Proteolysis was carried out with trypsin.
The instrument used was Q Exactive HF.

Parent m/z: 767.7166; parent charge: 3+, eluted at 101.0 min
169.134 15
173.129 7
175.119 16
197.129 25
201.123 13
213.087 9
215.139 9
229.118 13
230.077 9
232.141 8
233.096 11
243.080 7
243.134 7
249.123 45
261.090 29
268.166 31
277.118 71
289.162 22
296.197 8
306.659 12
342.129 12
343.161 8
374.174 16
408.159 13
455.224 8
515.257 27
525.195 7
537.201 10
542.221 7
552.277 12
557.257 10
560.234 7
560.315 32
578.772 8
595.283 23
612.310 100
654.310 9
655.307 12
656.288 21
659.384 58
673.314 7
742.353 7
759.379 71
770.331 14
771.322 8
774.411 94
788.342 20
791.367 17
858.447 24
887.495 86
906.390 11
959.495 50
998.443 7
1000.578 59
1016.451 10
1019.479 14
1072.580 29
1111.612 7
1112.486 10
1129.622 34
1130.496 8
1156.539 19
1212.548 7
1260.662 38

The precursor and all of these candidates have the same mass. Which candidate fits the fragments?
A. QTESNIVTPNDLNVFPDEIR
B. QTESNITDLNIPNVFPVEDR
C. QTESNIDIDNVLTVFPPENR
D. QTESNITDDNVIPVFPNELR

C fits best. Matched ions (b and y): 3 for A, 3 for B, 14 for C and 3 for D.

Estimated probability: 99%
Peak labels:
175.119  y1
289.162  y2
515.257  y4
612.310  y5
306.659  y5++
759.379  y6
858.447  y7
959.495  y8
1072.580  y9
560.234  b5
673.314  b6
788.342  b7
1016.451  b9
1130.496  b10
595.283  y5-NH3
742.353  y6-NH3
213.087  b2-NH3
342.129  b3-NH3
542.221  b5-H2O
655.307  b6-H2O
656.288  b6-NH3
770.331  b7-H2O
771.322  b7-NH3
998.443  b9-H2O
1112.486  b10-H2O
1212.548  b11-NH3
173.129  TV-CO internal
197.129  LT-H2O internal
201.123  TV internal
215.139  LT internal
229.118  ID internal
230.077  DN internal
343.161  NID internal